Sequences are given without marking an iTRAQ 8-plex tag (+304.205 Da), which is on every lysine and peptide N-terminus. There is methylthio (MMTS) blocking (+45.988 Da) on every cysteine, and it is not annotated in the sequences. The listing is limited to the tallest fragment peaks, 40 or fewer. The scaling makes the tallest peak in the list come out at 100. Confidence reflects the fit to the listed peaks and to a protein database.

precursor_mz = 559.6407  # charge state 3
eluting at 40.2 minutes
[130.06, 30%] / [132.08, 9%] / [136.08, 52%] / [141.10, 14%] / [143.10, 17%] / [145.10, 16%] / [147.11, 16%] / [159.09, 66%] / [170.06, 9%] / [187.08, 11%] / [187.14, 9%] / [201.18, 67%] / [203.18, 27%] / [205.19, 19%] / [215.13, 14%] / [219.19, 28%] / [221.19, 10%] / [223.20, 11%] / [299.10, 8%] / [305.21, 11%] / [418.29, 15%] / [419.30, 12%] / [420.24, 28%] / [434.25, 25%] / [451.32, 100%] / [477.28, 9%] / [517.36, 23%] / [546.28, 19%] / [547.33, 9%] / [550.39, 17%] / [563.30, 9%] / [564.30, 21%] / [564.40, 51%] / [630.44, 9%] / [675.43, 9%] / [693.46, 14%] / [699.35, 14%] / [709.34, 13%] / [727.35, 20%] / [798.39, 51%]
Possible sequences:
1. DGSYAWEIK 99%
Modified residues: only the fixed ones | Error: -1.7 ppm | Matched intensity: 49% | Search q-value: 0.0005 | Species: Homo sapiens | Order not shown by the fragments: G2-S3
Ions assigned: 451.32 y1 | 159.09 immonium W | 136.08 immonium Y | 564.40 y2 | 798.39 b5 | 420.24 b1 | 564.30 b3 | 727.35 b4 | 546.28 b3-H2O | 693.46 y3 | 709.34 b4-H2O | 675.43 y3-H2O

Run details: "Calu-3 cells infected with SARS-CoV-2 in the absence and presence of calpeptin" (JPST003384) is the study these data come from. Sampled organism(s): Homo sapiens. Conditions of this sample: strain: Calu-3; material: cells. The sample was digested using trypsin. Tandem mass spectra were obtained on TripleTOF 5600.